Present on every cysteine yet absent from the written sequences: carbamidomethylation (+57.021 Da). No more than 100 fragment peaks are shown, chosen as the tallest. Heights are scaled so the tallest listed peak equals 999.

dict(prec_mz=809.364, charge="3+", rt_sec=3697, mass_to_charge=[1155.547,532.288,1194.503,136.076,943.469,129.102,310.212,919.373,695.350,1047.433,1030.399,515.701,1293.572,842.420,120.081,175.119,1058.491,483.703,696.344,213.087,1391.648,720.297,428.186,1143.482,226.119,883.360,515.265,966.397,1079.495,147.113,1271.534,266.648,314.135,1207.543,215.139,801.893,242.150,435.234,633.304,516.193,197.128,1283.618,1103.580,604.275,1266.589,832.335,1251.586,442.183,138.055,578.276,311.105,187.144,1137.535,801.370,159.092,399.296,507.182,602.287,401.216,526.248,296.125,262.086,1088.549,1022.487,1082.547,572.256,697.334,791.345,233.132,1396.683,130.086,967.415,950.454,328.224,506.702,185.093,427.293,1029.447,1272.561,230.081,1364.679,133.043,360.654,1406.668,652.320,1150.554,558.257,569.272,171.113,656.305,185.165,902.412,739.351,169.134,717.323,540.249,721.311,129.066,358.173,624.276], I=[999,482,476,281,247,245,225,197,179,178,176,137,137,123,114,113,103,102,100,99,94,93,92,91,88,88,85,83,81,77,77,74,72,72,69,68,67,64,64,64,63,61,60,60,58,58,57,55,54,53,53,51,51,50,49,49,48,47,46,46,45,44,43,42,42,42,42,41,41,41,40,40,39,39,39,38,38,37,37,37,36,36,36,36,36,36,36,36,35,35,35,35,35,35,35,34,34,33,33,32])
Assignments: 120.08 [imm. F] | 136.08 [imm. Y] | 175.12 [y1] | 185.09 [int. PD-CO] | 213.09 [int. PD] | 226.12 [b3-NH3] | 242.15 [int. IQ] | 266.65 [y4(2+)] | 296.13 [int. PDT-H2O] | 311.11 [int. M[+15.9949]Y] | 314.14 [int. PDT] | 358.17 [b4] | 360.65 [b7(2+)] | 435.23 [y3] | 442.18 [b8(2+)] | 506.70 [b9-H2O(2+)] | 515.27 [y4-NH3] | 515.70 [b9(2+)] | 532.29 [y4] | 569.27 [y9-H2O(2+)] | 578.28 [y9(2+)] | 633.30 [y10-H2O(2+)] | 695.35 [y5] | 720.30 [b7] | 842.42 [y6] | 883.36 [b8] | 943.47 [y7] | 966.40 [b9-CH4SO] | 1030.40 [b9] | 1058.49 [y8] | 1137.54 [y9-H2O] | 1143.48 [b10] | 1155.55 [y9] | 1207.54 [b11-CH4SO] | 1266.59 [y10-NH3] | 1271.53 [b11] | 1396.68 [y11]
Peptide: GGKDSQM[+15.9949]YM[+15.9949]IQPDTFYPPYR (99%)
Modified residues: oxidation on M7 and oxidation on M9; Calculated monoisotopic mass: 2425.0719 Da; Protein match: Fibrinogen beta chain (fgb, A0A8C4DSN1); Measured neutral mass: 2425.070 Da; Order taken from the database: G1-D4, S5-M7, P18-Y19

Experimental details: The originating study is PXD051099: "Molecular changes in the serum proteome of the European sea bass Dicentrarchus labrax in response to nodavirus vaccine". Source species: Dicentrarchus labrax. Sample details: material: blood serum. The protease here was trypsin. Acquired on Orbitrap Exploris 480.